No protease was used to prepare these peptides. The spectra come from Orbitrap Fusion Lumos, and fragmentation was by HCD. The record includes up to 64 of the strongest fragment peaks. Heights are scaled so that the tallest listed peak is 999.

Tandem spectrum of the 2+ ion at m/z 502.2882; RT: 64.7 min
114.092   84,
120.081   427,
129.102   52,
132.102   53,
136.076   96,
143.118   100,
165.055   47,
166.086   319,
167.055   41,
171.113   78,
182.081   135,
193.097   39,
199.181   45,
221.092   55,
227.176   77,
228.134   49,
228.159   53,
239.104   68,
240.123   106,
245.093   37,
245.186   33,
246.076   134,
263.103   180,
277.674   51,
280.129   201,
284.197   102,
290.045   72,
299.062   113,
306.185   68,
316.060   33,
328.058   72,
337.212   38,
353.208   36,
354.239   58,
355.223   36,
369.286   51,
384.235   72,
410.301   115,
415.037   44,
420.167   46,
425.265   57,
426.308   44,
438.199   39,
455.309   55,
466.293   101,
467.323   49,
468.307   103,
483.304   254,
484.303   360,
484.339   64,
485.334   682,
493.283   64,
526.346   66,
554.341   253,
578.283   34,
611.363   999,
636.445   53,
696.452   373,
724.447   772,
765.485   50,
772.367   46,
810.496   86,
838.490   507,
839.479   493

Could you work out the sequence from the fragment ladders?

The precursor ion at m/z 502.2882 carries charge 2+, so its neutral mass is 1002.562 Da.

b ladder as read from the N-terminus, with a proton (1.007) as the base:
b? 384.235: +383.228 = a gap (residues unknown)
b? 483.304: +99.069 = V
b? 554.341: +71.037 = A
b? 611.363: +57.022 = G
b? 724.447: +113.084 = L/I
b? 838.490: +114.043 = N
Gap between the last b ion and the whole peptide (MH+, less water): 147.07 = F

These singly charged ions give only part of the sequence: [gap 383.228]VAGLNF. Each L may be isoleucine.

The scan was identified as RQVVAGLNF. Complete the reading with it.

RQV accounts for the 383.228 gap (calc. 383.228).
Peptide mass: 1002.561 Da (calculated).

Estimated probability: 0.99
What each peak is: y(1) (166.086), y(2) (280.129), b(3) (384.235), b(4) (483.304), b(5) (554.341), b(5)^2+ (277.674), b(6) (611.363), b(6)^2+ (306.185), b(7) (724.447), b(8) (838.490), y(2)-NH3 (263.103), a(4) (455.309), a(5) (526.346), a(7) (696.452), a(8) (810.496), parent-H2O^2+ (493.283), internal VA-CO (143.118), internal VA (171.113), internal QV (228.134), immonium F (120.081)